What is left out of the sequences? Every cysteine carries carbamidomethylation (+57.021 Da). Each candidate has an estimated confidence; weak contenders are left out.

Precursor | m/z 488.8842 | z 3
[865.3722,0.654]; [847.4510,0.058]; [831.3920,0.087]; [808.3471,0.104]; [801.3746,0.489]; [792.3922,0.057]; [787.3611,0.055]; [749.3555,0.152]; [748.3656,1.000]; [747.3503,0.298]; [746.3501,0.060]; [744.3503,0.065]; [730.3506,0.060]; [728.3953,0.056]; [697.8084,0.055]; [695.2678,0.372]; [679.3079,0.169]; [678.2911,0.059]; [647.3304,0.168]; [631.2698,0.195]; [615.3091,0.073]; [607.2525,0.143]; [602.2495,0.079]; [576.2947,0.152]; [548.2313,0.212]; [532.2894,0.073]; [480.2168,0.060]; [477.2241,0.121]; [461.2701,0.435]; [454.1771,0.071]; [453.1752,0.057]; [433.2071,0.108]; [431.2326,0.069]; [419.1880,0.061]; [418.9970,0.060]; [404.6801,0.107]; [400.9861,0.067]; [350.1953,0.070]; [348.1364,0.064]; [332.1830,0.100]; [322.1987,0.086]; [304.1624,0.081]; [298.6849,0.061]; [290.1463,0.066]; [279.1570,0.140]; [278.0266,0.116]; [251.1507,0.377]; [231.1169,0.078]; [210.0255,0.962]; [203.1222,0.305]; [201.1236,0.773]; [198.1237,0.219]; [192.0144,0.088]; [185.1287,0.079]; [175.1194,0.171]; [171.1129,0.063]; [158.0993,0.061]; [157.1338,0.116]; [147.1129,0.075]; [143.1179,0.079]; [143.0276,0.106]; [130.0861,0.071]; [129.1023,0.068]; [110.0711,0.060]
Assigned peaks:
  175.1194 y1
  290.1463 y2
  419.1880 y3
  607.2525 y5
  678.2911 y6
  787.3611 b7
Match: ADDRISEAGMEDR
Confidence: probable, 90%
Other possibilities: nothing close
Monoisotopic mass: 1463.6311 Da
Mass error: -0.2 ppm
Share of listed intensity explained: 5%
Bonds covered: 5 of 12
From protein: Sulfate adenylyltransferase subunit 2 (cysD, P9WIK1)
Position in protein: 291-303
Protein's organism: Mycobacterium tuberculosis
Probable co-eluting peptide: IGIM(+15.99)DEER, 2+, precursor 489.73. Ions: b2 171.1129, y2 304.1624, b4 431.2326, y3 433.2071, y4 548.2313, y5 695.2678, y6 808.3471, y7 865.3722

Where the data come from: Sample from Mycobacterium tuberculosis H37Rv. The proteins underwent trypsin digestion. Data acquired on Orbitrap Eclipse.